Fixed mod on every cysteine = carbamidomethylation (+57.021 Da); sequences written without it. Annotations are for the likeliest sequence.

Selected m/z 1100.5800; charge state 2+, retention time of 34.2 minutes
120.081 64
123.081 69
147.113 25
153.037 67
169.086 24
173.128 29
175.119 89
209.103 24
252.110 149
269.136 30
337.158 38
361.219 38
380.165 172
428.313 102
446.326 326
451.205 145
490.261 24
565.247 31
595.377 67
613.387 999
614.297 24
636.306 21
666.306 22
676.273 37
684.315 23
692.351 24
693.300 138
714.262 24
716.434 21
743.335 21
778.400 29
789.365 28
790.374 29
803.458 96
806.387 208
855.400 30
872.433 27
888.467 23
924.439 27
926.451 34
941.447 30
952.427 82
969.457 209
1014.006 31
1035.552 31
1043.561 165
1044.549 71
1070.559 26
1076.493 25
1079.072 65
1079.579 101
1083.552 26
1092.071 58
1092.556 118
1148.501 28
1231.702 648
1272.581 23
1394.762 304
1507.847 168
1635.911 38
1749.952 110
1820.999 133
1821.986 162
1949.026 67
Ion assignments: 120.081 Imm-F | 175.119 y1 | 252.110 b2 | 361.219 y3 | 380.165 b3 | 451.205 b4 | 490.261 y4 | 565.247 b5 | 676.273 b6-17 | 693.300 b6 | 716.434 y6 | 778.400 a7 | 789.365 b7-17 | 803.458 y7 | 806.387 b7 | 952.427 b8-17 | 969.457 b8 | 1043.561 y18^2+ | 1092.071 p-17^2+ | 1231.702 y11 | 1394.762 y12 | 1507.847 y13 | 1635.911 y14 | 1749.952 y15 | 1820.999 y16 | 1949.026 y17
Plausible peptides: {"(carb)-AHQANQLYPFAISLIESVR": "high, 99%"}
PTMs: carbamylation on the N-terminus; Molecular formula: C99H154N28O29; Calculated mass: 2199.1437 Da; Precursor mass error: +0.8 ppm; Bond coverage: 13 of 18; Source protein: Cytoplasmic dynein 1 heavy chain 1 (DYNC1H1, Q14204); Residues: 768-786; Organism: Homo sapiens; Neutral mass: 2199.145 Da; Residues whose order the peaks leave open: P9-I12, S17-V18

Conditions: Sample from Homo sapiens. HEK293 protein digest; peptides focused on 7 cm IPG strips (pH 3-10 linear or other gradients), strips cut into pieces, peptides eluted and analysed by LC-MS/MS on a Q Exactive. Sample details: run type: fraction series; strain: HEK293; material: cells; fraction: 09. Cleavage enzyme: trypsin. The fragmentation method was HCD.